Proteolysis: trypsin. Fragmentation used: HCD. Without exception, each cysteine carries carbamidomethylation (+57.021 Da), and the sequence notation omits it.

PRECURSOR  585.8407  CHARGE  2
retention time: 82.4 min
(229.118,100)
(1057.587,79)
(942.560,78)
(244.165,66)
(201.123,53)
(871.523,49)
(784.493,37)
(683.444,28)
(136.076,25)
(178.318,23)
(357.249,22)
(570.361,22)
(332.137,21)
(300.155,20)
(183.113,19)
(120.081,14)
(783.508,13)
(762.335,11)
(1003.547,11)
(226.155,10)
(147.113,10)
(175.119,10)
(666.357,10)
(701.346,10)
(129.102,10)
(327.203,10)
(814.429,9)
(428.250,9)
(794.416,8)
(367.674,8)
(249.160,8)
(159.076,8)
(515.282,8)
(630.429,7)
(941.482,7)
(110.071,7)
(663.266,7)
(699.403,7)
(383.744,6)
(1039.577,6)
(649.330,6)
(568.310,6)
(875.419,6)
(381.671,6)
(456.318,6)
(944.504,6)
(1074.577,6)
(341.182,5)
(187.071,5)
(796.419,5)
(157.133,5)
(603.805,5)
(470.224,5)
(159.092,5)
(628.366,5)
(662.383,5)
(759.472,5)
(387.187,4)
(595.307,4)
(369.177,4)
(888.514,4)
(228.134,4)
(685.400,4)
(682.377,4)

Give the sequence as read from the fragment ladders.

Given a precursor m/z of 585.8407 and a charge of 2+, the neutral mass equals 1169.667 Da.

y fragments, read from the C-terminus, starting with one water and one proton (19.018):
y1 147.113: +128.095 = K
y2 244.165: +97.052 = P
y3 357.249: +113.084 = L/I
y4 456.318: +99.069 = V
y5 570.361: +114.043 = N
y6 683.444: +113.083 = L/I
y7 784.493: +101.049 = T
y8 871.523: +87.030 = S
y9 942.560: +71.037 = A
y10 1057.587: +115.027 = D
From the end of the y ladder to the whole peptide (MH+): 113.09 = L/I

b ions: N-terminus first, starting mass one proton (1.007):
b2 229.118: +228.111 = possibly D + L/I, or E + V, or M + P (order not shown)
b3 300.155: +71.037 = A
b4 387.187: +87.032 = S
b(n) 814.429: +427.242 = a gap of unknown composition
Difference between MH+ less water and the last b ion: 338.23 = a gap of unknown composition

The peptide in the match is IDASTLNVLPK, at 1169.666 Da by calculation. The steps do not tell L from I, so the letters chosen there are not shown by the ladders.

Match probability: 99%
Matched peaks: y1-H2O at 129.102 | y1 at 147.113 | internal AS at 159.076 | internal DA at 187.071 | a2 at 201.123 | y2-H2O at 226.155 | internal LN at 228.134 | b2 at 229.118 | y2 at 244.165 | b3 at 300.155 | internal LNV at 327.203 | y3 at 357.249 | b4-H2O at 369.177 | y7-H2O²⁺ at 383.744 | b4 at 387.187 | internal TLNV at 428.250 | y4 at 456.318 | b5-H2O at 470.224 | y5 at 570.361 | y6 at 683.444 | y7 at 784.493 | b8-H2O at 796.419 | b8 at 814.429 | y8 at 871.523 | y9 at 942.560 | y10-H2O at 1039.577 | y10 at 1057.587